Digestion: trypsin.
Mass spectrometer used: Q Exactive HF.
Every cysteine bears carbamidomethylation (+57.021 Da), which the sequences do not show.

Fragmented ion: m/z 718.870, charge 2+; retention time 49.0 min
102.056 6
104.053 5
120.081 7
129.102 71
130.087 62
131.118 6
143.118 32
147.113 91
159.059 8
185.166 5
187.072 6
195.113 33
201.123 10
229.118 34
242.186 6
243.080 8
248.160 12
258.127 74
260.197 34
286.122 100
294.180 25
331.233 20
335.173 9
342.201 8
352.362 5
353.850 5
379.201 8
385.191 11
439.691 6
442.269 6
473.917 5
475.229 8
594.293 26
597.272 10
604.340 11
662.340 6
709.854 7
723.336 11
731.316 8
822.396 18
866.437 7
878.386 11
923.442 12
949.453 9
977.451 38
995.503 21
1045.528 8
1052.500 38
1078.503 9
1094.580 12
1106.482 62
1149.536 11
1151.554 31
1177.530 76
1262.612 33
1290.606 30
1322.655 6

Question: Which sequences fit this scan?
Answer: GELCRDFVEALK [probable]

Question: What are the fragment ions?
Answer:
147.113,y1
1177.530,b10
129.102,y1-H2O
130.087,y1-NH3
1106.482,b9
977.451,b8
260.197,y2
1262.612,a11
1290.606,b11
331.233,y3
1149.536,a10
878.386,b7
1078.503,a9
949.453,a8
731.316,b6
709.854,precursor-H2O 2+
120.081,imm. F
102.056,imm. E
187.072,b2
242.186,y2-H2O
439.691,b7 2+
442.269,y4-H2O

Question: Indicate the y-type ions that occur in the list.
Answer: y1, y2 and y3.